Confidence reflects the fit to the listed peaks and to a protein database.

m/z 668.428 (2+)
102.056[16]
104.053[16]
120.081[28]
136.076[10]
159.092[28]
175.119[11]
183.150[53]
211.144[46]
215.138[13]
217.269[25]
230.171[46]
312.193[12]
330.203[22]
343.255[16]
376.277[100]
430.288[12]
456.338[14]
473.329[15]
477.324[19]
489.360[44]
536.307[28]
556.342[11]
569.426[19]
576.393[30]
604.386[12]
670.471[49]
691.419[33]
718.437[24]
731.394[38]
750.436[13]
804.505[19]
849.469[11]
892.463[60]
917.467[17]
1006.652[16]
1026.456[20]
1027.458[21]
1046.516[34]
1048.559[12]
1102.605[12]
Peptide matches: {"[+229.1629]-LILTPPAAPLT": "99%"}
Mods: a TMT 6/10/11-plex tag on the N-terminus
Elemental formula: C61[13C]4H111N12[15N]O16
Matched intensity: 22%
Cleavages seen: 5 of 10
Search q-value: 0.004
Protein match: Hormone-sensitive lipase (Lipe, P15304)
Residues: 1058-1068
Protein's organism: Rattus norvegicus
Measured neutral mass: 1334.841 Da
Residues whose order the peaks leave open: P5-A8, P9-T11
Marked peaks:
102.056[16] "y1-H2O"
104.053[16] "none"
120.081[28] "none"
136.076[10] "none"
159.092[28] "none"
175.119[11] "none"
183.150[53] "none"
211.144[46] "none"
215.138[13] "y2-H2O"
217.269[25] "none"
230.171[46] "tag ion"
312.193[12] "y3-H2O"
330.203[22] "y3"
343.255[16] "b1"
376.277[100] "none"
430.288[12] "none"
456.338[14] "b2"
473.329[15] "none"
477.324[19] "none"
489.360[44] "none"
536.307[28] "none"
556.342[11] "none"
569.426[19] "b3"
576.393[30] "none"
604.386[12] "none"
670.471[49] "b4"
691.419[33] "none"
718.437[24] "none"
731.394[38] "none"
750.436[13] "none"
804.505[19] "none"
849.469[11] "none"
892.463[60] "none"
917.467[17] "none"
1006.652[16] "b8"
1026.456[20] "none"
1027.458[21] "none"
1046.516[34] "none"
1048.559[12] "none"
1102.605[12] "none"

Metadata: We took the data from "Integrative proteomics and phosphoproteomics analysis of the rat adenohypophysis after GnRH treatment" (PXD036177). Sampled organism(s): Rattus norvegicus. Recorded for this sample: material: adenohypophysis; multiplexed conditions: negative control and GnRH (gonadorelin) treated. Cleaved with trypsin. Mass spectrometer Q Exactive HF, fragmentation HCD.